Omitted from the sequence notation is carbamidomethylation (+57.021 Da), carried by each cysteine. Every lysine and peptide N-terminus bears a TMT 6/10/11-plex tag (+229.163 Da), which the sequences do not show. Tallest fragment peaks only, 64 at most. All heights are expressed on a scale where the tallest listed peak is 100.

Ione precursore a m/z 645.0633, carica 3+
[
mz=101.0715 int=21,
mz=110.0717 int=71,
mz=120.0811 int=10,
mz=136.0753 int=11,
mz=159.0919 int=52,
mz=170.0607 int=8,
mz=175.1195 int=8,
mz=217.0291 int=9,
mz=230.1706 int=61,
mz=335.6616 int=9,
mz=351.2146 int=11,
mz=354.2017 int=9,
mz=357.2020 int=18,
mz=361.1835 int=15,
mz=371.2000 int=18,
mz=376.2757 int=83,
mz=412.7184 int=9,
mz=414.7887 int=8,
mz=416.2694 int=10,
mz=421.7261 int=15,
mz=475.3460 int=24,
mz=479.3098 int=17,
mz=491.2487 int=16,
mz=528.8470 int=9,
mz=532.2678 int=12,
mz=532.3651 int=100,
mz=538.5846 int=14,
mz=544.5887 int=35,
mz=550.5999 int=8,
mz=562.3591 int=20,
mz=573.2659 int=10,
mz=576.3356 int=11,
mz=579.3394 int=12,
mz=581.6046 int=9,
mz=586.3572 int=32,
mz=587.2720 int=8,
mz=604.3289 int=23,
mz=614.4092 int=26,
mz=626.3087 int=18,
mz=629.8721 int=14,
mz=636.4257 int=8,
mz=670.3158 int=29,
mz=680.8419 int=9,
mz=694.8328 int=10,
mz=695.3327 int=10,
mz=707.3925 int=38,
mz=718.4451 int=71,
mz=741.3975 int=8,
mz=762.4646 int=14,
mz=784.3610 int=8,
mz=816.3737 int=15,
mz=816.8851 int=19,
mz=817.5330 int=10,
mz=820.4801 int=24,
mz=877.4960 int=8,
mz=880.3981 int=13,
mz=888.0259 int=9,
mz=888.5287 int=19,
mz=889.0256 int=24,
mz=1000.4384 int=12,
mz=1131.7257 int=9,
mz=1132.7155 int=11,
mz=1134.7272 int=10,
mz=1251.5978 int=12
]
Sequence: KLQEVDSLWK (99%)
PTMs: only the fixed ones; Molecular formula: C81[13C]12H152N17[15N]3O23; Calculated monoisotopic mass: 1932.1653 Da; Explained intensity: 27%; Cleavages seen: 7 of 9; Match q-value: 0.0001; Source protein: Nucleolar protein 58 (Nop58, Q9QZ86); Residues: 21-30; Measured neutral mass: 1932.168 Da
Fragment assignments: 376.2757: y1 | 562.3591: y2 | 762.4646: y4 | 877.4960: y5 | 414.7887: b3++ | 479.3098: b4++ | 528.8470: b5++ | 586.3572: b6++ | 629.8721: b7++ | 101.0715: immonium Q | 159.0919: immonium W | 230.1706: cleaved tag
Probably mixed in: TCIHTFFDHQDQVWGVK (4+, m/z 644.83): 475.3460: y2 | 491.2487: b2 | 532.3651: y3 | 604.3289: b3 | 718.4451: y4 | 1251.5978: b8

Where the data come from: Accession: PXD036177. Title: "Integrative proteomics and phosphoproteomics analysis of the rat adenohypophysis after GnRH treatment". Organism of origin: Rattus norvegicus. Sample details: material: adenohypophysis; multiplexed conditions: negative control and GnRH (gonadorelin) treated. For digestion, trypsin was used. The instrument was Q Exactive HF, and the fragmentation method was HCD.